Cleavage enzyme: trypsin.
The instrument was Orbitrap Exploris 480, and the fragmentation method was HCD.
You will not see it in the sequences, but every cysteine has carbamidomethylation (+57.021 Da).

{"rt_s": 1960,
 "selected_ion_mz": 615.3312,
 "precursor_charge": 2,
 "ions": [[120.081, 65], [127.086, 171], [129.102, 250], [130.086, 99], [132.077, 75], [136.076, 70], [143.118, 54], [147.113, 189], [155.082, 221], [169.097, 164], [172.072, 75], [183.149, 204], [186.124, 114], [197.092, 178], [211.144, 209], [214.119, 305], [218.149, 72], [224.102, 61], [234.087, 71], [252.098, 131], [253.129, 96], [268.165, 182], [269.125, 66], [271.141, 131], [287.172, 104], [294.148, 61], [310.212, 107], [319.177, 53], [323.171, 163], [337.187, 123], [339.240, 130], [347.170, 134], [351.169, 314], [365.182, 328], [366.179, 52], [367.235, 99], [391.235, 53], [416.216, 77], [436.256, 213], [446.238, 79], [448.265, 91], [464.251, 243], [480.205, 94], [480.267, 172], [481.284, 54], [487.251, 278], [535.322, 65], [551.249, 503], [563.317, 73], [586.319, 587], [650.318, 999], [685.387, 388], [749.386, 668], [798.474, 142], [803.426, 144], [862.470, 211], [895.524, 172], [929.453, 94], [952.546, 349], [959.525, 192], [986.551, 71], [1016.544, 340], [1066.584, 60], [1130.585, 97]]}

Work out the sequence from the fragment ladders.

A precursor at m/z 615.3312 with charge 2+ means a neutral mass of 1228.648 Da.

With water plus a proton (19.018) as the starting point, the y ladder from the C-terminus reads:
y1 147.113: +128.095 = K
y2 294.148: +147.035 = M(+15.99)
y3 351.169: +57.021 = G
y5 551.249: +200.080 = perhaps A + E (order unknown)
y6 650.318: +99.069 = V
y7 749.386: +99.068 = V
y8 862.470: +113.084 = L/I
y9 959.525: +97.055 = P
y10 1016.544: +57.019 = G
y11 1130.585: +114.041 = N
Whole peptide (MH+) minus the last y ion: 99.07 = V

b series read N-terminus first; origin at a proton (1.007):
b2 214.119: +213.112 = perhaps G + R, or N + V (order unknown)
b3 271.141: +57.022 = G

Partial sequence: VNGPLVV[200.080 Da]GM(ox)K. Read L as L or I.

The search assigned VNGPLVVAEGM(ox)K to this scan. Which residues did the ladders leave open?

AE weighs 200.080, for the gap of 200.080.
Total: 1228.649 Da calculated, 1228.648 Da from the precursor.

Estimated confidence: confident, 99%
Annotation: 147.113 -> y1; 294.148 -> y2; 351.169 -> y3; 551.249 -> y5; 650.318 -> y6; 749.386 -> y7; 862.470 -> y8; 959.525 -> y9; 480.267 -> y9++; 1016.544 -> y10; 1130.585 -> y11; 214.119 -> b2; 271.141 -> b3; 129.102 -> y1-H2O; 130.086 -> y1-NH3; 287.172 -> y3-CH4SO; 416.216 -> y4-CH4SO; 487.251 -> y5-CH4SO; 586.319 -> y6-CH4SO; 685.387 -> y7-CH4SO; 798.474 -> y8-CH4SO; 895.524 -> y9-CH4SO; 448.265 -> y9-CH4SO++; 952.546 -> y10-CH4SO; 1066.584 -> y11-CH4SO; 197.092 -> b2-NH3; 253.129 -> b3-H2O; 464.251 -> b5-NH3; 563.317 -> b6-NH3; 186.124 -> a2; 127.086 -> int GP-CO; 155.082 -> int GP; 172.072 -> int NG; 183.149 -> int PL-CO; 211.144 -> int PL; 268.165 -> int GPL; 269.125 -> int NGP; 310.212 -> int PLV; 367.235 -> int GPLV